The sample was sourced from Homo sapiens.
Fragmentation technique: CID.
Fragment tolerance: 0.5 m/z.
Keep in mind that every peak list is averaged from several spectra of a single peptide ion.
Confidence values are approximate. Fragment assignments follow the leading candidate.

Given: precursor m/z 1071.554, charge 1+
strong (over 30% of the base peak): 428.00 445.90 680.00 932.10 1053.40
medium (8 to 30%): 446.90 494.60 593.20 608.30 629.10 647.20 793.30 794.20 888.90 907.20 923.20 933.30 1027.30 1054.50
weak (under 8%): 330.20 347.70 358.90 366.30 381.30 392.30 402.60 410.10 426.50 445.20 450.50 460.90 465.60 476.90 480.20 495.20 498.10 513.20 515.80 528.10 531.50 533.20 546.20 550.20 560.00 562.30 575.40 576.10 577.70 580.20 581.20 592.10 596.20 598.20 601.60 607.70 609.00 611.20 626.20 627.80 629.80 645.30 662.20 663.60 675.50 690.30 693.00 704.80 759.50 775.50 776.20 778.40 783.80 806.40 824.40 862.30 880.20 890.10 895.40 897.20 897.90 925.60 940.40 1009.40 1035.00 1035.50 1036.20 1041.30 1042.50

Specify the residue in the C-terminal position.
Lysine (K)

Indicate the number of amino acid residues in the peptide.
Its length is 9 residues.

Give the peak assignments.
* 593.20 = y(5)
* 793.30 = y(7) +LS
* 608.30 = b(5)-H2O
* 907.20 = b(8)-H2O
* 1053.40 = precursor-H2O
* 794.20 = y(7) isotope

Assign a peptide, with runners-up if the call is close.
MFLSFPTTK [almost certain, 99%]